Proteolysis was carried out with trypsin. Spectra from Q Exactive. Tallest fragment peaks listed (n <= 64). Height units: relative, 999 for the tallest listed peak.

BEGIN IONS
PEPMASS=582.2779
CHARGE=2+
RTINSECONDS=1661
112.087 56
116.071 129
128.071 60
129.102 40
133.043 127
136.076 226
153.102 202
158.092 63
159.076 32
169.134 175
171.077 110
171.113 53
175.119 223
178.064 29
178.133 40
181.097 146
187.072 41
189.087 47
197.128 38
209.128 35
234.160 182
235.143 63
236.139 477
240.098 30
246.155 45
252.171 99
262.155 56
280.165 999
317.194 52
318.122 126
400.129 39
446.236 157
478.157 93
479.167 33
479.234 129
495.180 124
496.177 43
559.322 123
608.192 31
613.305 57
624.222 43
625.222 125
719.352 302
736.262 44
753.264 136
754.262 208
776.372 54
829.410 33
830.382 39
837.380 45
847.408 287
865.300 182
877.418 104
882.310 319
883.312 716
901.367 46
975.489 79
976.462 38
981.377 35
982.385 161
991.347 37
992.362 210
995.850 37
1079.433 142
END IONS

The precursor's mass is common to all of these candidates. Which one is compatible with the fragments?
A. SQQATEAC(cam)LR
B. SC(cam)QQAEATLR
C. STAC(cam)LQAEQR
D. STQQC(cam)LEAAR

Choice D (STQQC(cam)LEAAR).

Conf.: almost certain, 99%
Interpreted peaks: 112.087 is immonium R-NH3, 133.043 is immonium C(cam), 158.092 is y1-NH3+, 171.077 is b2-H2O+, 175.119 is y1+, 189.087 is b2+, 246.155 is y2+, 280.165 is y5++, 317.194 is y3+, 446.236 is y4+, 479.234 is y8-H2O++, 559.322 is y5+, 719.352 is y6+, 830.382 is y7-NH3+, 847.408 is y7+, 901.367 is b8-NH3+